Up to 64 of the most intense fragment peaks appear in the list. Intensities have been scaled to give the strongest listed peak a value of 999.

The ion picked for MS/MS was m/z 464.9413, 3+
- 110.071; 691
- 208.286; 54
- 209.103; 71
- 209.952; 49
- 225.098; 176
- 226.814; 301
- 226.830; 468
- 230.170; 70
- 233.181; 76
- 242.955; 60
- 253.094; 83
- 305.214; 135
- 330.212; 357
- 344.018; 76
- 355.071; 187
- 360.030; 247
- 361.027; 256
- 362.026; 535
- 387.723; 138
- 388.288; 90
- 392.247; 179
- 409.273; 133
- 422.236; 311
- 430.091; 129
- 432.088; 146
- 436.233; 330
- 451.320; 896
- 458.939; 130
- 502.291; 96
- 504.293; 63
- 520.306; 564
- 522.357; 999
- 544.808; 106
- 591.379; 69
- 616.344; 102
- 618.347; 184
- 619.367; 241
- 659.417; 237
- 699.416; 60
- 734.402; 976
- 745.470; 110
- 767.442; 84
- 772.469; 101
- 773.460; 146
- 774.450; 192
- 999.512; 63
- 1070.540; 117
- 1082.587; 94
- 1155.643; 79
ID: [+304.2071]-SQVDHAK[+304.2071] - 0.99
Modifications: a TMTpro tag on the N-terminus and a TMTpro tag on K7
Formula: C48[13C]14H103N13[15N]4O18
Calculated monoisotopic mass: 1391.8018 Da
Precursor mass error: +0.2 ppm
Intensity explained: 59%
Bonds covered: 6 of 6
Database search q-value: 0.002
Protein's organism: Bdellovibrio bacteriovorus
Assigned peaks:
- imm H, 110.071
- int(HA), 209.103
- int(DH-CO), 225.098
- int(DH), 253.094
- tag ion, 305.214
- y3++, 330.212
- y4++, 387.723
- b1, 392.247
- b5++, 436.233
- y1, 451.320
- precursor-H2O+++, 458.939
- b2-H2O, 502.291
- b2, 520.306
- y2, 522.357
- a3, 591.379
- b3, 619.367
- y3, 659.417
- b4, 734.402
- y4, 774.450

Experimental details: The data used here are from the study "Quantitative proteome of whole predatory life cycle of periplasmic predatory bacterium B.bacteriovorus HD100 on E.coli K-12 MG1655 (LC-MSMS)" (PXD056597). The sample was obtained from Bdellovibrio bacteriovorus HD100. The digestion used trypsin. Data acquired on Orbitrap Fusion Lumos.